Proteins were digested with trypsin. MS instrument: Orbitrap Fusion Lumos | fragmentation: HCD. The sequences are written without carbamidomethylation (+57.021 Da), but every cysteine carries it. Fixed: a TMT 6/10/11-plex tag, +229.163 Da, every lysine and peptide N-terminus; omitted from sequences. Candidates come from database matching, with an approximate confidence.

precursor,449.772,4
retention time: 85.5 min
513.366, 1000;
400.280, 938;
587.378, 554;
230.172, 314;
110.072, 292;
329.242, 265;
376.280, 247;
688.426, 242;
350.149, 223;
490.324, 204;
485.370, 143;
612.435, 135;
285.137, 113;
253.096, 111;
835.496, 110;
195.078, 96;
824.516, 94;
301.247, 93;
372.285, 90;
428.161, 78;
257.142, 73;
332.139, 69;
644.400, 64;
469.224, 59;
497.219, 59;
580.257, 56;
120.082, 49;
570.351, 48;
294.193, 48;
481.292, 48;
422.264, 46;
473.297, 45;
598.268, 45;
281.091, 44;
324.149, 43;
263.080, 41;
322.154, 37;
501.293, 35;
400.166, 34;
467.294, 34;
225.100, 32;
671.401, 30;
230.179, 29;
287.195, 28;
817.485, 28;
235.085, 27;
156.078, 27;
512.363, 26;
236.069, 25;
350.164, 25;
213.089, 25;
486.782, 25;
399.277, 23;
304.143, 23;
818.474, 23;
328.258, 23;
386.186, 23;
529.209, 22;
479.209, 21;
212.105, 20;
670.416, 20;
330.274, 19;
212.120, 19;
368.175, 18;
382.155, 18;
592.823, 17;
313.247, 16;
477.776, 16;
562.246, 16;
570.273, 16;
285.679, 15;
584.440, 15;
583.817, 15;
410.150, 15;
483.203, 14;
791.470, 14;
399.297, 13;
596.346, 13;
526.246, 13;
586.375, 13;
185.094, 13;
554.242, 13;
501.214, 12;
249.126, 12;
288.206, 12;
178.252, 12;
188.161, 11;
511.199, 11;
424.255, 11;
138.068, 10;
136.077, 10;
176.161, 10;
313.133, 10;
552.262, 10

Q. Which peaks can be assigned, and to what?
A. y1+ at 376.280; y2+ at 490.324; y3+ at 587.378; y3++ at 294.193; y4+ at 688.426; y5+ at 835.496; y6++ at 486.782; y8++ at 592.823; b1+ at 329.242; b2+ at 400.280; b3+ at 513.366; b4+ at 612.435; b6+ at 824.516; b7++ at 481.292; y2-NH3+ at 473.297; y3-NH3+ at 570.351; y3-NH3++ at 285.679; y4-H2O+ at 670.416; y4-NH3+ at 671.401; y5-H2O+ at 817.485; y5-NH3+ at 818.474; y6-H2O++ at 477.776; y8-H2O++ at 583.817; b9-H2O++ at 596.346; a1+ at 301.247; a2+ at 372.285; a3+ at 485.370; a4+ at 584.440; internal-PD-CO at 185.094; internal-PN at 212.105; internal-PD at 213.089; internal-DH-CO at 225.100; internal-FT at 249.126; internal-DH at 253.096; internal-HF-CO at 257.142; internal-HF at 285.137; internal-PDH at 350.149; internal-HFT-H2O at 368.175; internal-HFT at 386.186; internal-DHF at 400.166; internal-PDHF at 497.219; internal-DHFT at 501.214; internal-PDHFT at 598.268; immonium H at 110.072; immonium F at 120.082; intact tag at 230.172

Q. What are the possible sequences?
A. VALVPDHFTPNK
Match probability: 0.99

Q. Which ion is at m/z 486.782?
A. m/z 486.782 is y6++: the last 6 residues (HFTPNK), charge 2+.

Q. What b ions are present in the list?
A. b1, b2, b3, b4, b6 and b7.

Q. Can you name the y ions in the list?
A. y1, y2, y3, y4, y5, y6 and y8.